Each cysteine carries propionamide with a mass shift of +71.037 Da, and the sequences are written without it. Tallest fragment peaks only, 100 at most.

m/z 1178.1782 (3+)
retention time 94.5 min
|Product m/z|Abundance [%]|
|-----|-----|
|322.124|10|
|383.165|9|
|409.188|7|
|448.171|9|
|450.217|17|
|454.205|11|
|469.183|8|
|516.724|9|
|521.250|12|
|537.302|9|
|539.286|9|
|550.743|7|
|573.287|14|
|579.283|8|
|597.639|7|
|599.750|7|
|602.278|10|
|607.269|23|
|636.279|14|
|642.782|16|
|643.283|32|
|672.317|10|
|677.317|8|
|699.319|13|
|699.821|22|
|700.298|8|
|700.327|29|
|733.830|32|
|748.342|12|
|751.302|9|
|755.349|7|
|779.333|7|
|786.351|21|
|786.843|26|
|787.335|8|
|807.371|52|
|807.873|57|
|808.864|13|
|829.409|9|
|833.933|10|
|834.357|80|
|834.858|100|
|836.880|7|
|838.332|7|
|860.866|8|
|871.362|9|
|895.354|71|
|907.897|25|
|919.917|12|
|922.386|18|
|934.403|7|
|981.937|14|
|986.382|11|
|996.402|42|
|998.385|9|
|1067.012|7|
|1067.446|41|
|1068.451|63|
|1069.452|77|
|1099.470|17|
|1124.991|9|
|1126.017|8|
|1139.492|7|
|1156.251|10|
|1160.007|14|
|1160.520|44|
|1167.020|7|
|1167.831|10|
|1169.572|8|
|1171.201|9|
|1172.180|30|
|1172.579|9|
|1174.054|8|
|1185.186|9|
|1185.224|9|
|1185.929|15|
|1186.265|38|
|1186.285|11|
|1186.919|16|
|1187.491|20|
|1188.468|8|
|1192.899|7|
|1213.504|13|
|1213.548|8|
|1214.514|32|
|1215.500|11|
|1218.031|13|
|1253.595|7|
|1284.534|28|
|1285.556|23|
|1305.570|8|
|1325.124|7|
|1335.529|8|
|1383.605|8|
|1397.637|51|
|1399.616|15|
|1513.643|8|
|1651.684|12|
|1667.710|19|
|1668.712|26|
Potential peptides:
- [Gln->pyro-Glu]-QTFTGHESDINAICFFPNGNAFATGSDDATCR	almost certain, 99%
Modified residues: cyclisation to pyroglutamate on the N-terminus
Monoisotopic mass: 3531.5096 Da
Intensity explained: 57%
Backbone bonds with an ion: 21 of 31
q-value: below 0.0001
Organism: Homo sapiens
Neutral mass: 3531.513 Da
Peak assignments:
834.858,y16++ iso1
834.357,y16++
895.354,y8
1068.451,y19++
1397.637,b13
1160.520,y21++
996.402,y9
1067.446,y10
1214.514,y11
643.283,y12++
1172.180,precursor-H2O+++
700.327,b13++ iso2
1284.534,b12
1668.712,y16 iso1
907.897,y17++
607.269,b11++
1285.556,y12
699.821,b13++ iso1
786.351,b14++
1667.710,y16
1099.470,b10
450.217,y3
642.782,b12++
1399.616,y13
1160.007,b21++
636.279,y5
981.937,b17++
699.319,b13++
1213.504,b11
1651.684,y30-H2O++
521.250,y4
454.205,int(PNGNA)
986.382,b9
322.124,int(CF)
383.165,int(PNGN)
871.362,b8
1124.991,y20++
751.302,y6
700.298,y13++
838.332,y7

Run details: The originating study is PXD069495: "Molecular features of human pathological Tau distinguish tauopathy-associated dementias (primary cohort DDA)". The sample was taken from Homo sapiens. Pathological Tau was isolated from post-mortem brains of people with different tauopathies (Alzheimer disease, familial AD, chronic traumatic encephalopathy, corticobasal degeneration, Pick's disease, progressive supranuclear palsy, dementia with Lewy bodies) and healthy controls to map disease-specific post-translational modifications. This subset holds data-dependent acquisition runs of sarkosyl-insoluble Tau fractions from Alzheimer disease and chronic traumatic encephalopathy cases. The sample: material: cerebral cortex; clinical group: Alzheimer disease; extract: sarkosyl-insoluble fraction. Digest: trypsin. Analysis was carried out on timsTOF Pro.